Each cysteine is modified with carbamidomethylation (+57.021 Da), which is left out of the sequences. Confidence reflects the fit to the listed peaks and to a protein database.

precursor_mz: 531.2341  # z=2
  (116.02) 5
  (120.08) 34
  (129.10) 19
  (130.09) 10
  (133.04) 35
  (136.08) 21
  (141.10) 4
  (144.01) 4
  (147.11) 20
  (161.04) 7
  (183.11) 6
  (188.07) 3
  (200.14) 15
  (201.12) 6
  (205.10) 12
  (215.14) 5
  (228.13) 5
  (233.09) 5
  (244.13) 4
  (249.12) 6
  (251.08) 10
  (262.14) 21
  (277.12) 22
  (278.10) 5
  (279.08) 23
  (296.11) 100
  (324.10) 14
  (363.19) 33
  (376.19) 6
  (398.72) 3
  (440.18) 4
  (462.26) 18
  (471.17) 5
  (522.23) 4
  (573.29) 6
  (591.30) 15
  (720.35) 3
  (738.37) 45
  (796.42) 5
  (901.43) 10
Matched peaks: imm(F) (120.08), y1-H2O (129.10), y1-NH3 (130.09), a1 (133.04), imm(Y) (136.08), y1 (147.11), internal VT-H2O (183.11), internal VT (201.12), y2-H2O (244.13), internal FE-CO (249.12), y2 (262.14), internal FE (277.12), a2 (296.11), b2 (324.10), y3 (363.19), internal FEV (376.19), internal YFE (440.18), y4 (462.26), b3 (471.17), p-H2O^2 (522.23), y5-H2O (573.29), y5 (591.30), y6-H2O (720.35), y6 (738.37), y7 (901.43)
Peptide: CYFEVTDK 99%
Mods: only the fixed ones; Calculated mass: 1060.4535 Da; Matched intensity: 81%; Backbone bonds with an ion: 7 of 7; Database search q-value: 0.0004; Measured neutral mass: 1060.454 Da

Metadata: The protease here was trypsin. Measured on Q Exactive HF (HCD).